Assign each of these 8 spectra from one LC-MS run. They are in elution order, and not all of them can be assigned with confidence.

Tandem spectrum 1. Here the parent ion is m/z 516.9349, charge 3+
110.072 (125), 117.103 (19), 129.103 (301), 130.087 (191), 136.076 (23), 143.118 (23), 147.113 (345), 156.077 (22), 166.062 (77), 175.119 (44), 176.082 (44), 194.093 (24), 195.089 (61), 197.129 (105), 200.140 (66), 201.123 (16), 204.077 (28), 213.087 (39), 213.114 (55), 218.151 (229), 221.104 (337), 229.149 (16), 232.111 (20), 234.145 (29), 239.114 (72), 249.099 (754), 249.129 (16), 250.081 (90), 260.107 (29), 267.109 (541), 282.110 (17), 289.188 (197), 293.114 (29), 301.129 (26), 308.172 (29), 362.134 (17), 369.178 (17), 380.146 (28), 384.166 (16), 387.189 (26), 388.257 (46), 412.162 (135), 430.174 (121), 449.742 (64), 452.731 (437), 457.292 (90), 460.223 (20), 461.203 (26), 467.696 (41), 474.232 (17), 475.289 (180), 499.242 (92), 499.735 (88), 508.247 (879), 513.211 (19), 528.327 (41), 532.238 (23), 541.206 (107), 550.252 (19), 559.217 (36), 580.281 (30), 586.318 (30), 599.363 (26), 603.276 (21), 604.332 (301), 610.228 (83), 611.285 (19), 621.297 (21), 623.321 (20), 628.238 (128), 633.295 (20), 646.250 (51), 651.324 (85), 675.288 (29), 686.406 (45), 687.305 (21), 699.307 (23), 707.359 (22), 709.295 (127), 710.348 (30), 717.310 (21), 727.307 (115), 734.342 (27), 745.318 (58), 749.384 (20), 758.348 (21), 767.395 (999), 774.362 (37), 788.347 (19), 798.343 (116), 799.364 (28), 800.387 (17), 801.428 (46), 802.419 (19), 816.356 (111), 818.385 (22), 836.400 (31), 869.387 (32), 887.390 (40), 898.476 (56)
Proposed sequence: GHITGNAPDSAAPGKR
Confidence: highly likely
Precursor error: +1.6 ppm
Specificity: one end was not made by the enzyme
Residues whose order the peaks leave open: G1-H2, T4-N6, D9-S10, P13-K15
Peak assignments:
imm(H): 110.072
y4: 457.292
b7: 651.324
y9++: 449.742
b2: 195.089
y9: 898.476
y8: 801.428
y1: 175.119
y5: 528.327
b6: 580.281
b3: 308.172
y6: 599.363
y4++: 229.149

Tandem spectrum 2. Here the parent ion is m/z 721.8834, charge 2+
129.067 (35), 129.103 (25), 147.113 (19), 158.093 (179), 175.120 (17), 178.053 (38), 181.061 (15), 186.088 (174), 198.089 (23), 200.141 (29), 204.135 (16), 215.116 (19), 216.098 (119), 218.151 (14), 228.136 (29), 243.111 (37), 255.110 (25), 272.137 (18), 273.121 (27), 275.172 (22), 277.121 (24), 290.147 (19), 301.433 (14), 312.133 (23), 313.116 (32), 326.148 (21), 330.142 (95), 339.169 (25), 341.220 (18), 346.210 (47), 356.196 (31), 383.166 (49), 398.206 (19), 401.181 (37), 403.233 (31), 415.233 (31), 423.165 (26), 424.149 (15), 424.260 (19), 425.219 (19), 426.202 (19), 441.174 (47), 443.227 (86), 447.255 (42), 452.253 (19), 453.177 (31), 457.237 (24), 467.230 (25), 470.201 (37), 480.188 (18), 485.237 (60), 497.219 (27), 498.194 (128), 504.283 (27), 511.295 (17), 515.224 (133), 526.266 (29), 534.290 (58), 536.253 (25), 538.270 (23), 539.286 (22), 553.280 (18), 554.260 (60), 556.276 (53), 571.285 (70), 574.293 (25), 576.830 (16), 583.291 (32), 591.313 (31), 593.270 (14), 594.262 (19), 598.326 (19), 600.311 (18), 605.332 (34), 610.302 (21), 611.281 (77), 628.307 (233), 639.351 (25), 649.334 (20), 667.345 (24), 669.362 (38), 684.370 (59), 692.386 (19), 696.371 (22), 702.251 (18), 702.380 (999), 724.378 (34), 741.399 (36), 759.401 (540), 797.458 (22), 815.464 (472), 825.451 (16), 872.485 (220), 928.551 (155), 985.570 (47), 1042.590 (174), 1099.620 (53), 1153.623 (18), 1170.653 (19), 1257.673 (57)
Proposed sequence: [Carbamidomethyl]-GASQNIIPASTGAAK
Confidence: more likely than not
Peak assignments:
y8: 702.380
y9: 815.464
b6: 628.307
a2: 158.093
b2: 186.088
y11: 1042.590
y10: 928.551
b5: 515.224
b5-NH3: 498.194
int(SQ): 216.098
int(SQN): 330.142
int(SQNI): 443.227
b6-NH3: 611.281
int(PASTGA): 485.237
y8-H2O: 684.370
y6: 534.290
y13: 1257.673
b4-H2O: 383.166
y4: 346.210
y5: 447.255
int(QN): 243.111
b4: 401.181
b7: 741.399
int(GA): 129.067
y7: 605.332
int(QNI): 356.196
int(NI): 228.136
y2-H2O: 200.141
b3: 273.121
y1-H2O: 129.103
b3-H2O: 255.110
int(SQ-H2O): 198.089
int(SQN-H2O): 312.133
y9-H2O: 797.458
b6-H2O: 610.302
y12: 1170.653
y1: 147.113
int(QN-CO): 215.116
int(NII): 341.220
y12-NH3: 1153.623
a6: 600.311
y12-H2O++: 576.830
y2: 218.151

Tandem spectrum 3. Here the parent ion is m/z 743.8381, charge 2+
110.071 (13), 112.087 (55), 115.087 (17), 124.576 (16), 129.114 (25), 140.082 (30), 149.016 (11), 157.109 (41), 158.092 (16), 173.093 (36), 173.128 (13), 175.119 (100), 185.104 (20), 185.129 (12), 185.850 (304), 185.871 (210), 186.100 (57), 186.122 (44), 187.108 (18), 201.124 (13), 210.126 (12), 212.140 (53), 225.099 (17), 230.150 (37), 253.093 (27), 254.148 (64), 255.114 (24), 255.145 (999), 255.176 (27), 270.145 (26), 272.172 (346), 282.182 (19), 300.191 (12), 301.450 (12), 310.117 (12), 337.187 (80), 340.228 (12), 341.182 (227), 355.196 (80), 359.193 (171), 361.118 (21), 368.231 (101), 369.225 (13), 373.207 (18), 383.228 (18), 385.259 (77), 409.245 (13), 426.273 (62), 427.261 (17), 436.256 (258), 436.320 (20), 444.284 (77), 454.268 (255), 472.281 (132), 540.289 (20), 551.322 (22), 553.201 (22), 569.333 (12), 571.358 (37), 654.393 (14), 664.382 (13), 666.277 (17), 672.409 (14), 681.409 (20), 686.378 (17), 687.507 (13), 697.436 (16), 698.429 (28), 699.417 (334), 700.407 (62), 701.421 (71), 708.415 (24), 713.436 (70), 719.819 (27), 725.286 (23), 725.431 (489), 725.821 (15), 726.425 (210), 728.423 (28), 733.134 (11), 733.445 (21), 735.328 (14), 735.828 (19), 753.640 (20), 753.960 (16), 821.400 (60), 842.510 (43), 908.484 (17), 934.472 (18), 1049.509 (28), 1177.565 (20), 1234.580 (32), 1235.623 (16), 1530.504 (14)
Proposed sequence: [Formyl]-SHGQDLGTAGSC[Carbamidomethyl]LR
Confidence: less likely
Competing matches: S[Formyl]HGQDLGTAGSC[Carbamidomethyl]LR (less likely)
Positional isomers that this scan does not fully resolve.
Peak assignments for the first candidate:
y1: 175.119
y8: 821.400
imm(R-NH3): 112.087
y1-H2O: 157.109
y12: 1234.580
y10: 1049.509
b2: 253.093
imm(R): 129.114
b5: 553.201
y11: 1177.565
precursor-NH3++ isotope: 735.828
y9: 934.472
b6: 666.277
a2: 225.099
y1-NH3: 158.092
precursor-NH3++: 735.328
imm(H): 110.071
b3: 310.117

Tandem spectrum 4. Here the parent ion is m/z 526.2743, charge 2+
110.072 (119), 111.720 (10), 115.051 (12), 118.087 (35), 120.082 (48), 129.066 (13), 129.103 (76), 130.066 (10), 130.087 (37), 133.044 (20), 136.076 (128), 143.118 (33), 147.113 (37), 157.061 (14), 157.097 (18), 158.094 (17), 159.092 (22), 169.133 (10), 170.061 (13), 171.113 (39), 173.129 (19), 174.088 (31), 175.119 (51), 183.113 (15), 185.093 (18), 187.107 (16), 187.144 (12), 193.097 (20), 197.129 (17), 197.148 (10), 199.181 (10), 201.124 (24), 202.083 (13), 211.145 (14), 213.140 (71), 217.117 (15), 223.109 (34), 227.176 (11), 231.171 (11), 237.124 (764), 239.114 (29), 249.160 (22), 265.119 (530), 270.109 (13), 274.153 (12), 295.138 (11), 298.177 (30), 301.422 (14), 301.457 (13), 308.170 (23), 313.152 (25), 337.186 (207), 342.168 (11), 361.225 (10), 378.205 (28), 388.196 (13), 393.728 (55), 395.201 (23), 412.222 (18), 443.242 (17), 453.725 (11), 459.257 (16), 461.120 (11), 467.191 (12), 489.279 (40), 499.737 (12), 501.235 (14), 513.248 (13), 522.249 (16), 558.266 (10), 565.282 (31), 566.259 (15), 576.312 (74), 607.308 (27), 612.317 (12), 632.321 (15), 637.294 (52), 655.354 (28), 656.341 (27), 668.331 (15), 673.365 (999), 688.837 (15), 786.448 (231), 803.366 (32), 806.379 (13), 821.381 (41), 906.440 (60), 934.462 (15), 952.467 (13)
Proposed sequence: VAEEHAPSIV
Confidence: more likely than not
Peak assignments:
imm(H): 110.072
b6: 637.294
b8: 821.381
b2: 171.113
y1: 118.087
a2: 143.118
b8-H2O: 803.366
b9: 934.462
b5: 566.259
y9: 952.467
y2: 231.171

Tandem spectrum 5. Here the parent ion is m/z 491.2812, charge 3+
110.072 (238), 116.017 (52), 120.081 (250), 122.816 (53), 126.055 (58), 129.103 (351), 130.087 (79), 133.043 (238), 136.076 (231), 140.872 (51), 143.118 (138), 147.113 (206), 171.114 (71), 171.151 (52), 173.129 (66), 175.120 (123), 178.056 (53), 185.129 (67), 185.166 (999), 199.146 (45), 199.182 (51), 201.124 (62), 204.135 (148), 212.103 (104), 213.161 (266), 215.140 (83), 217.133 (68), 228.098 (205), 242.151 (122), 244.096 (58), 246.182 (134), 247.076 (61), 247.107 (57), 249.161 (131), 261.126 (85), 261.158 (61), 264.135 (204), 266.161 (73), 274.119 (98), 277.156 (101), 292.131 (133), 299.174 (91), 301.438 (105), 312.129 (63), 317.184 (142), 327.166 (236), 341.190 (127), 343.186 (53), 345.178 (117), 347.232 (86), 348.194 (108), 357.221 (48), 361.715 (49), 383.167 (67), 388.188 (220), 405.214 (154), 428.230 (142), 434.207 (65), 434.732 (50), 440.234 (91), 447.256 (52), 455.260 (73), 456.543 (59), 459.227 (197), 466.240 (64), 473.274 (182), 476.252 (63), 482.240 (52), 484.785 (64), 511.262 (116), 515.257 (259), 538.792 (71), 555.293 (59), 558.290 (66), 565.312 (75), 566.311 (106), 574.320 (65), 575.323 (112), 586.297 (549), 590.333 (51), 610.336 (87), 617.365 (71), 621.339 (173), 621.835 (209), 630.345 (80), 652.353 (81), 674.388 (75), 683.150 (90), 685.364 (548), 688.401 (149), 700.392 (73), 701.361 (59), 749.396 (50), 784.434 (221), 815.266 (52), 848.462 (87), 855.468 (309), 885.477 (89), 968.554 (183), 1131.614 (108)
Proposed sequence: VIQYLAVVASSH[Carbamidomethyl]K
Confidence: more likely than not
Peak assignments:
a2: 185.166
y5: 586.297
y6: 685.364
y1-H2O: 129.103
y8: 855.468
b2: 213.161
y4: 515.257
imm(H): 110.072
imm(Y): 136.076
y7: 784.434
y11-NH3++: 621.835
y1: 147.113
int(QY-CO): 264.135
y9: 968.554
y11-H2O++: 621.339
int(IQY): 405.214
b6: 688.401
y3: 428.230
int(AV-CO): 143.118
int(QY): 292.131
int(YL-CO): 249.161
y2: 341.190
int(IQ): 242.151
int(VASS): 345.178
y10: 1131.614
int(YLA): 348.194
y10++: 566.311
int(YL): 277.156
y11++: 630.345
y1-NH3: 130.087
int(AV): 171.114
b5: 617.365
int(LA): 185.129
y9++: 484.785
int(QYLA): 476.252
y6++: 343.186
int(VV-CO): 171.151
int(VV): 199.146

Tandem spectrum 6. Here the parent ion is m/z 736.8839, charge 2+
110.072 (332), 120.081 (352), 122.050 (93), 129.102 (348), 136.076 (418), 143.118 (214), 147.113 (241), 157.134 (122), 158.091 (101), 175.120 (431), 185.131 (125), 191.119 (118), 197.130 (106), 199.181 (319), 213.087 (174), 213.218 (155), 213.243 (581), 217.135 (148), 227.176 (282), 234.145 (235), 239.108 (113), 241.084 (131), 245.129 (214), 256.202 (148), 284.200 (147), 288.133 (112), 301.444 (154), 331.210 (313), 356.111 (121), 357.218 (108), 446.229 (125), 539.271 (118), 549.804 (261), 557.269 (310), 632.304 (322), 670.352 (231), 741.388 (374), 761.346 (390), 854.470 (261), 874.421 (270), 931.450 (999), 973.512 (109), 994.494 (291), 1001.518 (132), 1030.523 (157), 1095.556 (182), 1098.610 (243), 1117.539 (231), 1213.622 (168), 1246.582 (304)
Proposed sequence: ILESVGIEADD[Carbamidomethyl]VR
Confidence: less likely
Competing matches: ILESVGIEAD[Carbamidomethyl]DVR (less likely)
Positional isomers that this scan does not fully resolve.
Peak assignments for the first candidate:
y8: 931.450
y1: 175.120
y6: 761.346
y5: 632.304
a2: 199.181
y11: 1246.582
b2: 227.176
y7: 874.421
y10: 1117.539
y9: 1030.523
y3: 446.229
y1-NH3: 158.091

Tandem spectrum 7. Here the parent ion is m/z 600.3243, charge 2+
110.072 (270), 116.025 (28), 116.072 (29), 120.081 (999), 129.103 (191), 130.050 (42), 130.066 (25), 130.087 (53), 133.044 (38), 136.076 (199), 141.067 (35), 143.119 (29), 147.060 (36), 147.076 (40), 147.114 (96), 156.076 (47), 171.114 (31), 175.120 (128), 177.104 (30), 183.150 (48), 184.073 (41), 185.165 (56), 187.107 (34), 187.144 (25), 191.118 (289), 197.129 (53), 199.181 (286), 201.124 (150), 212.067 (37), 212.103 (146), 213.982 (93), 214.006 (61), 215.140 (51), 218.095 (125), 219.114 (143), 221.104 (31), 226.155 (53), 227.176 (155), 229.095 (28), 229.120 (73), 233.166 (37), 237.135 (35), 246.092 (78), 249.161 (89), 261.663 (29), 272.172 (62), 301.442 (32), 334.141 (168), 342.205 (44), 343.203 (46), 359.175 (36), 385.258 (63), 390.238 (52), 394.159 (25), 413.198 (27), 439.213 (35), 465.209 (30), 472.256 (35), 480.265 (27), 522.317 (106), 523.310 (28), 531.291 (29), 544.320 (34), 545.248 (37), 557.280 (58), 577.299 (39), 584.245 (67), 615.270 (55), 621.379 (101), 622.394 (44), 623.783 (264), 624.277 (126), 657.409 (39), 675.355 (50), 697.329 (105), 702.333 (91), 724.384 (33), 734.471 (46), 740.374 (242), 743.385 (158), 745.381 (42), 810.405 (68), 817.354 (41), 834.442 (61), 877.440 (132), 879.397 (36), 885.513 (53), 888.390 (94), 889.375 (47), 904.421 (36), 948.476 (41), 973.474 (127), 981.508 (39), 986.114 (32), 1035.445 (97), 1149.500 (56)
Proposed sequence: IIYLLNQGEH
Confidence: more likely than not
Peak assignments:
a2: 199.181
imm(H): 110.072
imm(Y): 136.076
b2: 227.176
y8: 973.474
y6: 697.329
y7: 810.405
y5: 584.245
b3: 390.238
y1: 156.076

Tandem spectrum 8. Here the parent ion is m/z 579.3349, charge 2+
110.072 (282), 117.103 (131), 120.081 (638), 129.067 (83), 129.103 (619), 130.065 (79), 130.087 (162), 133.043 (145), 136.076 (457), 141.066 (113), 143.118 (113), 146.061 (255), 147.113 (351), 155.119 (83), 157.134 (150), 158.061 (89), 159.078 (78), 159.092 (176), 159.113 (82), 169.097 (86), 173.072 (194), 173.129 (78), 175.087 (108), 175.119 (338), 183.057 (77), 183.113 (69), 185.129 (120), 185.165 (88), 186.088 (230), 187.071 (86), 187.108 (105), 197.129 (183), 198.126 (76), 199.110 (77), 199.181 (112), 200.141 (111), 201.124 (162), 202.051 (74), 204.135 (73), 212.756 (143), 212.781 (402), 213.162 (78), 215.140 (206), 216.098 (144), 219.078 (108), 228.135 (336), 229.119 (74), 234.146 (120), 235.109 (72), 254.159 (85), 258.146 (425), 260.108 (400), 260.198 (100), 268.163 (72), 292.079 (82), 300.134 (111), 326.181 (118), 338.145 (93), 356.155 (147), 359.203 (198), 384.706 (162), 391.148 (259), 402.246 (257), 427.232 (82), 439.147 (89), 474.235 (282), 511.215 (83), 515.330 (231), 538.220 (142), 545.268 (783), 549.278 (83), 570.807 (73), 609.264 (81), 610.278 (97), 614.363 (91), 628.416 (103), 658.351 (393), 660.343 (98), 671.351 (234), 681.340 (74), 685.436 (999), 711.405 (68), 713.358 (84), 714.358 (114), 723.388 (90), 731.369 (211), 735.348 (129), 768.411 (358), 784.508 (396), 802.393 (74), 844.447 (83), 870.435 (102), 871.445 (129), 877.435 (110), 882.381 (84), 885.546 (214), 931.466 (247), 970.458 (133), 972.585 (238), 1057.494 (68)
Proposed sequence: ANSTVGILGLGR
Confidence: almost certain
Precursor error: -1.0 ppm
Specificity: one end was not made by the enzyme
Residues whose order the peaks leave open: A1-N2, G9-G11
Peak assignments:
y7: 685.436
y8: 784.508
y1: 175.119
y4: 402.246
y10: 972.585
y5: 515.330
b2: 186.088
y9: 885.546
b4-H2O: 356.155
y6: 628.416

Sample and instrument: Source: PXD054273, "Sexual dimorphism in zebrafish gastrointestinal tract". Sample from Danio rerio. Recorded for this sample: material: gastrointestinal tract. The protease used was trypsin. The mass spectrometer used was Q Exactive HF, with HCD as the fragmentation method.